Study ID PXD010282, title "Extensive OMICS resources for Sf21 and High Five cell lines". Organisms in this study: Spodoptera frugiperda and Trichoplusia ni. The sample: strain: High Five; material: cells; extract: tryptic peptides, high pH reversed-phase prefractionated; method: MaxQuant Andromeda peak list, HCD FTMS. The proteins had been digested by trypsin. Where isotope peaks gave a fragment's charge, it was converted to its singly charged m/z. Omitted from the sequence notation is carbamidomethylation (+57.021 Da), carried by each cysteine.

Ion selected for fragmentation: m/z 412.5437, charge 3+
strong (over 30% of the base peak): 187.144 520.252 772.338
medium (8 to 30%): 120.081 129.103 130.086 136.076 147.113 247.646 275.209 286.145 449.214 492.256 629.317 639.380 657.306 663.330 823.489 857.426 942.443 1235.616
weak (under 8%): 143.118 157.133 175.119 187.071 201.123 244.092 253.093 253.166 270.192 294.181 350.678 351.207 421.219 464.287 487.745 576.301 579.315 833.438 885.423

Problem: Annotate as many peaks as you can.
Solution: [(147.113, "y1"), (294.181, "y2"), (351.207, "y3"), (464.287, "y4"), (579.315, "y5"), (449.214, "b3"), (520.252, "b4"), (657.306, "b5"), (772.338, "b6"), (885.423, "b7"), (942.443, "b8"), (129.103, "y1-H2O"), (130.086, "y1-NH3"), (421.219, "a3"), (492.256, "a4"), (629.317, "a5"), (857.426, "a7"), (1235.616, "precursor"), (253.093, "int HD"), (120.081, "immonium F"), (136.076, "immonium Y")]

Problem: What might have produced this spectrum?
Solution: REYAHDIGFK
Chance of being right: 99%